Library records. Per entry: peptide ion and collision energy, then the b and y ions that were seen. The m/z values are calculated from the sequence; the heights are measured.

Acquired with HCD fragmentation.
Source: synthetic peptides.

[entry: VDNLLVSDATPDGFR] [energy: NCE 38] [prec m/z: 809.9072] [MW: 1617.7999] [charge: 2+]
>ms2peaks
175.119 (0.176) "y1",
215.103 (0.240) "b2",
322.187 (0.021) "y2",
329.146 (0.706) "b3",
379.209 (1.000) "y3",
442.230 (0.169) "b4",
494.236 (0.016) "y4",
555.314 (0.044) "b5",
591.289 (0.168) "y5",
654.382 (0.004) "b6",
692.336 (0.053) "y6",
763.373 (0.295) "y7",
878.400 (0.068) "y8",
965.432 (0.291) "y9",
1064.501 (0.237) "y10",
1177.585 (0.116) "y11",
1290.669 (0.015) "y12",
1404.712 (0.004) "y13"

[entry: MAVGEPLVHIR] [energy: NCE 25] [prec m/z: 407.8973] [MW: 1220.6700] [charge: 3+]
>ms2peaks
175.119 (0.065) "y1",
203.085 (0.339) "b2",
213.135 (0.027) "y3²⁺",
262.669 (0.007) "y4²⁺",
288.203 (0.038) "y2",
302.153 (0.042) "b3",
319.211 (0.010) "y5²⁺",
367.737 (1.000) "y6²⁺",
425.262 (0.219) "y3",
432.259 (0.022) "y7²⁺",
460.769 (0.285) "y8²⁺",
488.217 (0.009) "b5",
510.303 (0.348) "y9²⁺",
524.330 (0.163) "y4",
545.822 (0.160) "y10²⁺",
585.270 (0.008) "b6",
637.414 (0.079) "y5",
698.354 (0.011) "b7",
734.467 (0.659) "y6",
863.510 (0.030) "y7",
920.531 (0.218) "y8"

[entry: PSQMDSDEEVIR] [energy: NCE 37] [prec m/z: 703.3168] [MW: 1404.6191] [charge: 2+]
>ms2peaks
175.119 (0.575) "y1",
185.092 (0.242) "b2",
288.203 (0.159) "y2",
313.151 (0.289) "b3",
387.271 (0.269) "y3",
516.314 (0.300) "y4",
559.218 (0.022) "b5",
645.357 (0.852) "y5",
646.250 (0.014) "b6",
760.384 (0.253) "y6",
847.416 (1.000) "y7",
962.443 (0.972) "y8",
1093.483 (0.994) "y9",
1221.542 (0.240) "y10",
1308.574 (0.792) "y11"

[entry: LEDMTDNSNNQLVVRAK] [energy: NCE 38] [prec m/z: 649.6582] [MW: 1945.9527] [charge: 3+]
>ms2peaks
147.113 (0.112) "y1",
218.150 (0.121) "y2",
243.134 (0.733) "b2",
358.161 (0.692) "b3",
374.251 (0.778) "y3",
473.319 (0.848) "y4",
564.828 (0.049) "y10²⁺",
572.388 (1.000) "y5",
621.849 (0.134) "y11²⁺",
679.363 (0.099) "y12²⁺",
685.472 (0.818) "y6",
729.887 (0.111) "y13²⁺",
795.407 (0.038) "y14²⁺",
813.531 (0.361) "y7",
852.920 (0.088) "y15²⁺",
927.573 (0.399) "y8",
1041.616 (0.326) "y9",
1128.648 (0.342) "y10",
1242.691 (0.234) "y11",
1357.718 (0.156) "y12",
1458.766 (0.046) "y13"

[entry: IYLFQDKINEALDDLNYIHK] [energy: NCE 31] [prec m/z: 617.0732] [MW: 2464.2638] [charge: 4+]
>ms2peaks
147.113 (0.179) "y1",
277.155 (1.000) "b2",
284.172 (0.334) "y2",
390.239 (0.196) "b3",
394.227 (0.069) "y6²⁺",
397.256 (0.095) "y3",
451.740 (0.090) "y7²⁺",
509.254 (0.116) "y8²⁺",
537.307 (0.055) "b4",
560.319 (0.201) "y4",
565.796 (0.159) "y9²⁺",
568.311 (0.049) "b9²⁺",
601.314 (0.142) "y10²⁺",
643.662 (0.056) "y16³⁺",
674.362 (0.349) "y5",
692.685 (0.385) "y17³⁺",
730.379 (0.389) "y18³⁺",
779.399 (0.096) "y13²⁺",
784.734 (0.088) "y19³⁺",
787.446 (0.161) "y6",
843.446 (0.102) "y14²⁺",
900.960 (0.149) "y15²⁺",
902.473 (0.249) "y7",
908.488 (0.051) "b7",
964.989 (0.176) "y16²⁺",
1017.500 (0.618) "y8",
1038.523 (0.127) "y17²⁺",
1130.584 (0.226) "y9",
1201.621 (0.110) "y10"

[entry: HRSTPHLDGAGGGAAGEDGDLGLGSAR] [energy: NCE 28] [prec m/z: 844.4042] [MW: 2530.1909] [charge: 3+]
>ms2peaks
175.119 (0.088) "y1",
246.156 (0.045) "y2",
294.167 (0.095) "b2",
333.188 (0.056) "y3",
358.683 (0.572) "b6²⁺",
381.199 (0.028) "b3",
390.210 (0.248) "y4",
415.225 (0.241) "b7²⁺",
472.738 (0.812) "b8²⁺",
482.247 (0.324) "b4",
501.249 (0.476) "b9²⁺",
503.294 (0.072) "y5",
536.768 (0.537) "b10²⁺",
560.315 (0.329) "y6",
565.279 (0.324) "b11²⁺",
573.773 (0.032) "y12²⁺",
579.300 (0.024) "b5",
593.789 (0.344) "b12²⁺",
609.291 (0.038) "y13²⁺",
622.300 (0.562) "b13²⁺",
644.810 (0.067) "y14²⁺",
657.819 (1.000) "b14²⁺",
673.399 (0.424) "y7",
693.337 (0.892) "b15²⁺",
701.831 (0.020) "y16²⁺",
716.359 (0.314) "b6",
721.848 (0.200) "b16²⁺",
730.342 (0.058) "y17²⁺",
786.369 (0.352) "b17²⁺",
788.426 (0.066) "y8",
794.372 (0.064) "y19²⁺",
829.443 (0.129) "b7",
872.393 (0.052) "b19²⁺",
908.427 (0.048) "y21²⁺",
929.907 (0.274) "b20²⁺",
944.470 (0.171) "b8",
960.474 (0.356) "y10",
976.956 (0.042) "y22²⁺",
986.449 (0.085) "b21²⁺",
1001.491 (0.040) "b9",
1014.960 (0.066) "b22²⁺",
1025.483 (0.162) "y23²⁺",
1071.502 (0.066) "b23²⁺",
1072.528 (0.118) "b10",
1089.517 (0.142) "y11",
1100.012 (0.023) "b24²⁺",
1119.523 (0.051) "y25²⁺",
1129.550 (0.060) "b11",
1146.539 (0.674) "y12",
1217.576 (0.425) "y13",
1243.593 (0.022) "b13",
1288.613 (0.099) "y14",
1314.630 (0.041) "b14",
1345.634 (0.118) "y15",
1385.667 (0.022) "b15",
1402.656 (0.125) "y16",
1459.677 (0.225) "y17",
1530.714 (0.046) "y18",
1587.736 (0.136) "y19",
1702.763 (0.073) "y20",
1815.847 (0.020) "y21"

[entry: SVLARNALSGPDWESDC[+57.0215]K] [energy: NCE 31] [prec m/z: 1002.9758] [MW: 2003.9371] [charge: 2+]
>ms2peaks
147.113 (0.142) "y1",
187.108 (0.083) "b2",
307.143 (1.000) "y2",
422.170 (0.142) "y3",
509.202 (0.466) "y4",
527.330 (0.073) "b5",
638.245 (0.197) "y5",
712.410 (0.148) "b7",
824.324 (0.347) "y6",
825.494 (0.349) "b8",
909.926 (0.107) "y16²⁺",
912.526 (0.209) "b9",
959.460 (0.072) "y17²⁺",
969.548 (0.202) "b10",
1036.404 (0.115) "y8",
1093.426 (0.133) "y9",
1180.458 (0.214) "y10",
1181.627 (0.760) "b12",
1293.542 (0.092) "y11",
1367.707 (0.090) "b13",
1496.749 (0.321) "b14",
1583.781 (0.071) "b15",
1698.808 (0.408) "b16"

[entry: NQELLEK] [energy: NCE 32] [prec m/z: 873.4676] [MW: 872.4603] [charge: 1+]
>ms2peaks
147.113 (0.148) "y1",
243.109 (0.440) "b2",
276.155 (0.190) "y2",
372.151 (0.565) "b3",
389.239 (0.206) "y3",
485.235 (1.000) "b4",
502.324 (0.415) "y4",
598.320 (0.429) "b5",
631.366 (0.233) "y5",
727.362 (0.341) "b6"

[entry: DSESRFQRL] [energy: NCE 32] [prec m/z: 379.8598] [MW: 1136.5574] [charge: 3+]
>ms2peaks
132.102 (0.107) "y1",
203.066 (0.046) "b2",
288.203 (0.060) "y2",
360.219 (0.086) "y5²⁺",
403.735 (1.000) "y6²⁺",
416.262 (0.130) "y3",
468.257 (0.628) "y7²⁺",
511.773 (0.346) "y8²⁺",
563.330 (0.281) "y4"

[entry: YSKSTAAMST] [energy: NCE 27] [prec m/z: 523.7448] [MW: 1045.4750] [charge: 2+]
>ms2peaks
104.052 (0.276) "M immonium",
120.066 (0.445) "y1",
207.098 (1.000) "y2",
251.103 (0.082) "b2",
338.138 (0.102) "y3",
355.179 (0.082) "b7²⁺",
379.198 (0.031) "b3",
398.697 (0.023) "y8²⁺",
420.700 (0.085) "b8²⁺",
442.213 (0.033) "y9²⁺",
464.216 (0.213) "b9²⁺",
466.230 (0.027) "b4",
581.260 (0.023) "y6",
638.314 (0.144) "b6",
709.352 (0.784) "b7",
796.387 (0.257) "y8",
840.392 (0.955) "b8",
883.419 (0.120) "y9",
927.424 (0.224) "b9"

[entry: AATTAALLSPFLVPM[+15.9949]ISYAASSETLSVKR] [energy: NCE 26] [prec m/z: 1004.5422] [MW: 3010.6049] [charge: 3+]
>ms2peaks
175.119 (0.112) "y1",
244.129 (0.103) "b3",
345.177 (0.094) "b4",
402.282 (0.047) "y3",
416.214 (0.192) "b5",
487.251 (0.364) "b6",
600.335 (0.470) "b7",
703.446 (0.067) "y6",
713.419 (0.220) "b8",
800.451 (0.164) "b9",
832.489 (0.036) "y7",
878.451 (0.648) "y16²⁺",
919.521 (0.079) "y8",
927.985 (0.206) "y17²⁺",
984.527 (0.078) "y18²⁺",
1006.553 (0.123) "y9",
1077.590 (0.125) "y10",
1106.588 (1.000) "y20²⁺",
1148.627 (0.134) "y11",
1150.104 (0.620) "y21²⁺",
1206.646 (0.213) "y22²⁺",
1263.188 (0.070) "y23²⁺",
1298.706 (0.069) "y24²⁺",
1311.690 (0.071) "y12",
1384.749 (0.040) "y26²⁺",
1398.722 (0.123) "y13",
1511.806 (0.046) "y14",
1755.895 (0.704) "y16"